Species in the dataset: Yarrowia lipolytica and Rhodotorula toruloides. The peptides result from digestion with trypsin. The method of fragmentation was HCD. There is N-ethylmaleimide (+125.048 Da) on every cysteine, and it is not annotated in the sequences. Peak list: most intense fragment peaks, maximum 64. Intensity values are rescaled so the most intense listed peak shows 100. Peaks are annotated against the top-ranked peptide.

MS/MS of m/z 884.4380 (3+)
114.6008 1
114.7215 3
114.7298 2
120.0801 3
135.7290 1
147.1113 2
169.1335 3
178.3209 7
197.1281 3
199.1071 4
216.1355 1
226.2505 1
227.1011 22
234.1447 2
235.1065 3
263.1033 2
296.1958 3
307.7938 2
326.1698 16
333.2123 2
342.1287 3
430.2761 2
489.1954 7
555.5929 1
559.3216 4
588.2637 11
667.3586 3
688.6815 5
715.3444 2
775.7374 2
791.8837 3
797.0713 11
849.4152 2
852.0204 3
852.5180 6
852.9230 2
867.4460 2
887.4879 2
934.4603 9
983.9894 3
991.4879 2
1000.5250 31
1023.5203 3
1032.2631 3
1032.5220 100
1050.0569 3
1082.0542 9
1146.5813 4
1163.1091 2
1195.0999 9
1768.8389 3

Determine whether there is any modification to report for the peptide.
Yes, the following: oxidation on M11.

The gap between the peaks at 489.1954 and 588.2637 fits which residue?
A difference of 99.0683 is observed; it matches valine (V), residue mass 99.0684.

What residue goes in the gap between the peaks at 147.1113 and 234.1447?
Gap 87.0334: serine (S), residue mass 87.0320.

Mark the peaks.
1032.5220 y19 2+, 1000.5250 y19-CH4SO 2+, 227.1011 PE internal, 326.1698 PEV internal, 797.0713 y22 3+, 588.2637 b5, 1082.0542 y20 2+, 1195.0999 y22 2+, 934.4603 y17 2+, 489.1954 b4, 1146.5813 y21 2+, 199.1071 PE-CO internal, 197.1281 VP internal, 1023.5203 y19-H2O 2+, 983.9894 y18 2+, 235.1065 a2, 1050.0569 y20-CH4SO 2+, 169.1335 VP-CO internal, 296.1958 VPV internal, 342.1287 DPE internal, 120.0801 imm F, 1768.8389 y16, 791.8837 y14 2+, 333.2123 y3, 887.4879 y8, 849.4152 y15 2+, 1163.1091 y22-CH4SO 2+, 263.1033 b2, 147.1113 y1, 234.1447 y2, 216.1355 y2-H2O

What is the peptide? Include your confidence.
FDPEVPVVADM(ox)SSNFLSRPVDVSK
Probability correct: 0.99